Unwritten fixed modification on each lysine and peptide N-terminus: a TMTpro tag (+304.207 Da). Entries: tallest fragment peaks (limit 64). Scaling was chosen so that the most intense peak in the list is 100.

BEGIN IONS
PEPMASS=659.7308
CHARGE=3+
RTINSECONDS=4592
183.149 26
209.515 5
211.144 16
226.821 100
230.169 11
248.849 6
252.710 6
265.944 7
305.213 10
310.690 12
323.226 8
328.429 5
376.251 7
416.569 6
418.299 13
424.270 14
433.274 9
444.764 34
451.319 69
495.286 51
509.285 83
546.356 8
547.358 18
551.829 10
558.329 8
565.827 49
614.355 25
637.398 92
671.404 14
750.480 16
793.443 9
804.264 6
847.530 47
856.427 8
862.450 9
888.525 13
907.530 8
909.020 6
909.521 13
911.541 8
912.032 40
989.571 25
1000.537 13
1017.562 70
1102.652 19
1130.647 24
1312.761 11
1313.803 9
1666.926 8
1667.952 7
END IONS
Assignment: RNIAEEIPIWK (firm)
Molecular formula: C79[13C]14H151N19[15N]4O23
Theoretical neutral mass: 1976.1704 Da
Mass error: +0.1 ppm
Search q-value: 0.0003
Precursor neutral mass: 1976.171 Da
Stretches of unproven order: R1-E5
Identified fragments: {"183.15": "int. IP-CO", "211.14": "int. IP", "305.21": "intact tag", "310.69": "y2-NH3²⁺", "424.27": "y4²⁺", "444.76": "b5²⁺", "451.32": "y1", "509.29": "b6²⁺", "547.36": "a2", "558.33": "b2-NH3", "565.83": "b7²⁺", "614.36": "b8²⁺", "637.40": "y2", "750.48": "y3", "847.53": "y4", "888.53": "b5", "989.57": "a6", "1000.54": "b6-NH3", "1017.56": "b6", "1102.65": "a7", "1130.65": "b7"}

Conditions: Proteolysis: trypsin. Analysis was carried out on Orbitrap Fusion Lumos.